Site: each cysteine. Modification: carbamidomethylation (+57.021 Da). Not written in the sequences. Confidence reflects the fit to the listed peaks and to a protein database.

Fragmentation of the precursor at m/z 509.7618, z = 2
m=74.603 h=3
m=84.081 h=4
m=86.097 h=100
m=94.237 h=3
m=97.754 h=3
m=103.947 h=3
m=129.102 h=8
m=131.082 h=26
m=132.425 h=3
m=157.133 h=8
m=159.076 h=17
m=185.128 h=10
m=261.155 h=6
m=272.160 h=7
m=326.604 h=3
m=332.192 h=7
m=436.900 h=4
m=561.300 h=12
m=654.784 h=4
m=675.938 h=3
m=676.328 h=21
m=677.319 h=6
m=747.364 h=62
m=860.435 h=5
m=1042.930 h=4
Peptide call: SAIADTQANK
How sure: 0.99
Mods: none | Monoisotopic mass: 1017.5091 Da | Share of listed intensity explained: 88% | Bond coverage: 6 of 9 | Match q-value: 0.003 | Protein's organism: Flavobacterium johnsoniae | Cleavage: one end was not made by the enzyme
Assigned peaks: 84.081 is imm K-NH3, 86.097 is imm L/I, 129.102 is y(1)-H2O, 131.082 is a(2), 157.133 is internal AI-CO, 159.076 is b(2), 185.128 is internal AI, 261.155 is y(2), 272.160 is b(3), 332.192 is y(3), 561.300 is y(5), 676.328 is y(6), 747.364 is y(7), 860.435 is y(8)

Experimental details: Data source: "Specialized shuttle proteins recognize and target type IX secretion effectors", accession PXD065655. Origin (species): Flavobacterium johnsoniae. Sample details: strain: CJ1827 (streptomycin-resistant derivative of ATCC 17061); material: cell lysate; medium: Casitone Yeast Extract (CYE); extract: anti-GFP co-immunoprecipitation after DSSO cross-linking. Proteolytic enzyme: trypsin. Acquired on Q Exactive Plus. Fragment peaks have been charge-reduced to 1+ wherever their charge could be determined.